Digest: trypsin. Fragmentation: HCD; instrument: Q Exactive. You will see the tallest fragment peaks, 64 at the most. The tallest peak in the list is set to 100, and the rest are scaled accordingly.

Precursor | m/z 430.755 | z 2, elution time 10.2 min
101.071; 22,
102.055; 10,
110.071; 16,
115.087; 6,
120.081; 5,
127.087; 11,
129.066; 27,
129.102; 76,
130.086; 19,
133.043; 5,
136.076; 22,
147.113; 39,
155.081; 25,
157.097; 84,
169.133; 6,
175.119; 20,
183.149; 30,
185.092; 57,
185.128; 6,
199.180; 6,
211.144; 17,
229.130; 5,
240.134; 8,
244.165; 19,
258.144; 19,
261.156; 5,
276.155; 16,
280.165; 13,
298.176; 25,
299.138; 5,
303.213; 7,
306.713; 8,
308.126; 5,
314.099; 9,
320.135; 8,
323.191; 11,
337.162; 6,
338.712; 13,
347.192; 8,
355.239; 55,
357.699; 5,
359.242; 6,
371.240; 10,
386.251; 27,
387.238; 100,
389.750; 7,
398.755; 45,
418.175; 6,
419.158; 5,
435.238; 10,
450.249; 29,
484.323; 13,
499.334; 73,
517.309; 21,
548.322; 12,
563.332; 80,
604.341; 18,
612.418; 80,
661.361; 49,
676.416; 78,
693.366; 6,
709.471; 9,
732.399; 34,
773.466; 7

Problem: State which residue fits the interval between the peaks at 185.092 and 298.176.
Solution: Peak-to-peak difference 113.084; matches leucine or isoleucine (L/I), residue mass 113.084.

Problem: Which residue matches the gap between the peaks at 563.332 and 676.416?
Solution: The gap equals 113.084 and corresponds to leucine or isoleucine (L/I), which has a residue mass of 113.084.

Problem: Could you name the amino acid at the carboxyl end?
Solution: Lysine [K].

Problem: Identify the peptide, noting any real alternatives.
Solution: SPLLM(ox)RK
Match confidence: 99%

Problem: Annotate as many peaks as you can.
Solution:
- y1-H2O, 129.102
- y1-NH3, 130.086
- y1, 147.113
- a2, 157.097
- b2, 185.092
- b3-H2O, 280.165
- b3, 298.176
- y2, 303.213
- y5-CH4SO++, 306.713
- y5++, 338.712
- y6-CH4SO++, 355.239
- b6++, 357.699
- y3-CH4SO, 386.251
- y6++, 387.238
- precursor-CH4SO++, 398.755
- y3, 450.249
- y4-CH4SO, 499.334
- y4, 563.332
- y5-CH4SO, 612.418
- y5, 676.416
- y6-CH4SO, 709.471
- y6, 773.466

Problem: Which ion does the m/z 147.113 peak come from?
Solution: m/z 147.113 corresponds to y1, i.e. the last residue (K), charge 1+.

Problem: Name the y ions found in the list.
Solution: y1, y2, y3, y4, y5 and y6.

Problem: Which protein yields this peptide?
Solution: Titin (TTN, Q8WZ42), residues 323 to 329.